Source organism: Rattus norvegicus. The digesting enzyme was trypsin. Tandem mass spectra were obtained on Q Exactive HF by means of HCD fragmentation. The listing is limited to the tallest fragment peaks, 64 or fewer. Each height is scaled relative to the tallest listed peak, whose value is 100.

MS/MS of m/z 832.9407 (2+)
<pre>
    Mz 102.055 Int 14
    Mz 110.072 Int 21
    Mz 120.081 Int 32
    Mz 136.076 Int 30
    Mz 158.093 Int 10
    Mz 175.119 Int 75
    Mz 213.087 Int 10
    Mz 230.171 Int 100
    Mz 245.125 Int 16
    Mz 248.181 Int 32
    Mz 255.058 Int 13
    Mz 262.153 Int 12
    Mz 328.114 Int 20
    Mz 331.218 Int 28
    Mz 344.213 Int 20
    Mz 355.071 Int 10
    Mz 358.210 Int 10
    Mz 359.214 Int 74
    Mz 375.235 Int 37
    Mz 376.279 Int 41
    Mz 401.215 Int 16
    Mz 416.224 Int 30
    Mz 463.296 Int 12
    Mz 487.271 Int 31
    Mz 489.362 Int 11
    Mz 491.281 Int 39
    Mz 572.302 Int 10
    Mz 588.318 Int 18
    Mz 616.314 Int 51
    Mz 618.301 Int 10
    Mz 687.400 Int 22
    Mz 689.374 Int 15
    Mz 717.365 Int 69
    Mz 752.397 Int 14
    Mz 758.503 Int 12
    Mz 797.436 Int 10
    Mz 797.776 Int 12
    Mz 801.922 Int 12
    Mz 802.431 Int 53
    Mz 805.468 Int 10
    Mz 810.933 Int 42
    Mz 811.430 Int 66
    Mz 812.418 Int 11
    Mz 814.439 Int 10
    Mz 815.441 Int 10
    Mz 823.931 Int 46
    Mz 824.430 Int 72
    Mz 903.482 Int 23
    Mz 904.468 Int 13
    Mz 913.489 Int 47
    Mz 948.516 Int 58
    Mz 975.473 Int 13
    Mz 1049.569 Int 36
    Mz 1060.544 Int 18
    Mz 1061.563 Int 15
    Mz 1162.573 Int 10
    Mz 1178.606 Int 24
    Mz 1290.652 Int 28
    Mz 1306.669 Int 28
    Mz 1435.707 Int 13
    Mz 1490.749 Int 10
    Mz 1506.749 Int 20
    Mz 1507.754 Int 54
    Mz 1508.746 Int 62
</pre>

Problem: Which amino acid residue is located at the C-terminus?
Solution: The residue is arginine (R).

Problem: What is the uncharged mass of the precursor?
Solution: 1663.867 Da, calculated as (m/z − 1.00728) × 2.

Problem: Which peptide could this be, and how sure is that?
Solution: [TMT6plex]-EQETPVFTELSR (high)

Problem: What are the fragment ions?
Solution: 175.12 = y1 | 262.15 = y2 | 375.24 = y3 | 752.40 = y6 | 948.52 = y8 | 1049.57 = y9 | 1178.61 = y10 | 1306.67 = y11 | 359.21 = b1 | 487.27 = b2 | 616.31 = b3 | 717.37 = b4 | 913.49 = b6 | 1060.54 = b7 | 1290.65 = b9 | 1490.75 = b11 | 158.09 = y1-NH3 | 245.13 = y2-NH3 | 358.21 = y3-NH3 | 331.22 = a1 | 588.32 = a3 | 823.93 = prec-H2O^2 | 824.43 = prec-NH3^2 | 102.06 = imm(E) | 120.08 = imm(F) | 230.17 = whole tag